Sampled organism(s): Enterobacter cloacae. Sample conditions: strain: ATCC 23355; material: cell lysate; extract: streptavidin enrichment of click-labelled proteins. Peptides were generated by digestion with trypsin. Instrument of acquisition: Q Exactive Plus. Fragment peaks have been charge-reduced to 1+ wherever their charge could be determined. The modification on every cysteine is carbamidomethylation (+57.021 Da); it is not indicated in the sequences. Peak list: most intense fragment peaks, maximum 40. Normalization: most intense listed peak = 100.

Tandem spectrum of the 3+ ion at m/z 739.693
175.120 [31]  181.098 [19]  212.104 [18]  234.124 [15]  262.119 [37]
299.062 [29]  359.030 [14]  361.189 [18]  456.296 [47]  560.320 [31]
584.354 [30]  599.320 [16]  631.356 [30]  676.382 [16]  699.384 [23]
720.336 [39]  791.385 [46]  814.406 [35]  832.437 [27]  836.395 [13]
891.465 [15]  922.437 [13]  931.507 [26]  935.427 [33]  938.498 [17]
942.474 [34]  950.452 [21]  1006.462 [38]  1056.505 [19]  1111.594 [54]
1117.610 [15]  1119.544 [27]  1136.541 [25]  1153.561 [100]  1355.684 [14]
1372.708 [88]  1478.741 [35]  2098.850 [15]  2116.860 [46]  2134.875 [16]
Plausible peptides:
#1 YQNM[Oxidation]LVAIDPNQDDQPALR - very strong
Mods: oxidation on M4
Formula: C94H149N27O33S
Share of listed intensity explained: 30%
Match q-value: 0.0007
Precursor neutral mass: 2216.057 Da
Order not fixed by the main ion series: Y1-A7, I8-D9, P16-L18
Fragment assignments:
175.120 [31][y1]  181.098 [19][?]  212.104 [18][?]  234.124 [15][?]  262.119 [37][?]
299.062 [29][?]  359.030 [14][?]  361.189 [18][?]  456.296 [47][y4]  560.320 [31][?]
584.354 [30][y5]  599.320 [16][?]  631.356 [30][?]  676.382 [16][?]  699.384 [23][y6]
720.336 [39][?]  791.385 [46][?]  814.406 [35][y7]  832.437 [27][?]  836.395 [13][b7]
891.465 [15][?]  922.437 [13][?]  931.507 [26][?]  935.427 [33][?]  938.498 [17][?]
942.474 [34][y8]  950.452 [21][?]  1006.462 [38][?]  1056.505 [19][y9]  1111.594 [54][?]
1117.610 [15][?]  1119.544 [27][?]  1136.541 [25][y10-NH3]  1153.561 [100][y10]  1355.684 [14][?]
1372.708 [88][?]  1478.741 [35][?]  2098.850 [15][?]  2116.860 [46][?]  2134.875 [16][?]